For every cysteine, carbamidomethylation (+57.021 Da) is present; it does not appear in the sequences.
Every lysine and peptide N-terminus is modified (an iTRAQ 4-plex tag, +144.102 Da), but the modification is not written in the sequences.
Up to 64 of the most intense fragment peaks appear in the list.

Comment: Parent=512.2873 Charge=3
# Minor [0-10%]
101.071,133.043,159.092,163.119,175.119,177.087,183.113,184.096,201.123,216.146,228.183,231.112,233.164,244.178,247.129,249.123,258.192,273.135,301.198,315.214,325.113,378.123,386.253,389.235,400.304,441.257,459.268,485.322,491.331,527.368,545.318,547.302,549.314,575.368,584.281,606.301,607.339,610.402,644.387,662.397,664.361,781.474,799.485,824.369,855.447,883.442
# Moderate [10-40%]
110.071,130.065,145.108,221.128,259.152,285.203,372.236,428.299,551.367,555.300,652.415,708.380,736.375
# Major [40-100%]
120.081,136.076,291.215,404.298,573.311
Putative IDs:
* NISNYFTFIK | 0.99
Modifications: only the fixed ones; Theoretical neutral mass: 1533.8435 Da; Precursor mass error: -2.2 ppm; Share of listed intensity explained: 69%; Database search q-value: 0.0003; Precursor neutral mass: 1533.840 Da; Order not fixed by the main ion series: none
Peak assignments: 120.081: immonium F, 136.076: immonium Y, 145.108: whole tag, 183.113: int IS-H2O, 201.123: int IS, 221.128: int FT-CO, 231.112: int FT-H2O, 249.123: int FT, 259.152: b1, 291.215: y1, 372.236: b2, 404.298: y2, 441.257: b3-H2O, 459.268: b3, 545.318: a4, 551.367: y3, 555.300: b4-H2O, 573.311: b4, 652.415: y4, 708.380: a5, 736.375: b5, 781.474: y5-H2O, 799.485: y5, 855.447: a6, 883.442: b6

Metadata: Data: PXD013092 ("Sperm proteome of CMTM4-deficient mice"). Sample organism: Mus musculus. Experimental condition: material: sperm; itraq mix: Cmtm4 knockout and wild type. Proteolytic enzyme: trypsin. Measured on Q Exactive.